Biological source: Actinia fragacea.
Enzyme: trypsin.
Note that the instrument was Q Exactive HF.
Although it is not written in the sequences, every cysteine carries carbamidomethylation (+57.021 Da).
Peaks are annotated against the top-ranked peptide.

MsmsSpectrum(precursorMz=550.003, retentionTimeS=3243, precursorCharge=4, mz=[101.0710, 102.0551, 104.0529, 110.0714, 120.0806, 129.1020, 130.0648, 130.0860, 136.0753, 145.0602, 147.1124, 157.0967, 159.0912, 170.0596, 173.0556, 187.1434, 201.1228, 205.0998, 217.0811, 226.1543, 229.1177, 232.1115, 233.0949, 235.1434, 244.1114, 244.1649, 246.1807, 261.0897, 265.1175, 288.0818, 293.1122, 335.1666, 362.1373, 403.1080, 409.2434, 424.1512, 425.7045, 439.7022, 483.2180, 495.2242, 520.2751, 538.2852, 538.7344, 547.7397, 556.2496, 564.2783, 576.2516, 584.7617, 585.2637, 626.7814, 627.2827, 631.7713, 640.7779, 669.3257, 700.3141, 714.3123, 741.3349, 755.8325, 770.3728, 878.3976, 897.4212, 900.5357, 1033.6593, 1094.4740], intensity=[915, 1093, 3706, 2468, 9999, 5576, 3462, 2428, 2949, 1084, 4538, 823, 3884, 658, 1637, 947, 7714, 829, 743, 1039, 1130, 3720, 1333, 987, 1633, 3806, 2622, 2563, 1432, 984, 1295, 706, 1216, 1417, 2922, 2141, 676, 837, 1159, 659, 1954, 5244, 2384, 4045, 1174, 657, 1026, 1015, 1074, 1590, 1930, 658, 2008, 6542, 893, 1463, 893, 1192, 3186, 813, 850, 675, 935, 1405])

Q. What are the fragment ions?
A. 147.1124 is y1, 246.1807 is y2, 409.2434 is y3, 538.2852 is y4, 669.3257 is y5, 335.1666 is y5^2+, 770.3728 is y6, 173.0556 is b2, 288.0818 is b3, 403.1080 is b4, 741.3349 is b7, 878.3976 is b8, 439.7022 is b8^2+, 483.2180 is b9^2+, 1094.4740 is b10, 547.7397 is b10^2+, 640.7779 is b11^2+, 714.3123 is b12^2+, 129.1020 is y1-18, 130.0860 is y1-17, 520.2751 is y4-18, 538.7344 is b10-18^2+, 631.7713 is b11-18^2+, 755.8325 is b13-18^2+, 145.0602 is a2, 205.0998 is internal-TM-28, 217.0811 is internal-SE, 226.1543 is internal-KP, 233.0949 is internal-TM, 261.0897 is internal-ME, 265.1175 is internal-EY-28, 293.1122 is internal-EY, 362.1373 is internal-TME, 424.1512 is internal-MEY, 564.2783 is internal-PIHSE, 102.0551 is immonium E, 104.0529 is immonium M, 110.0714 is immonium H, 120.0806 is immonium F, 136.0753 is immonium Y, 159.0912 is immonium W

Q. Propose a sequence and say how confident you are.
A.
1. DGDDKPIHSEWFTMEYVK 0.99

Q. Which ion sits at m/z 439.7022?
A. What appears at m/z 439.7022 is b8^2+, namely the first 8 residues (DGDDKPIH), charge 2+.

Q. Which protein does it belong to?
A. Uncharacterized protein LOC116290938 (LOC116290938, A0A6P8HMQ5, Actinia tenebrosa), residues 334 to 351 (other genes whose proteins hold it: 1).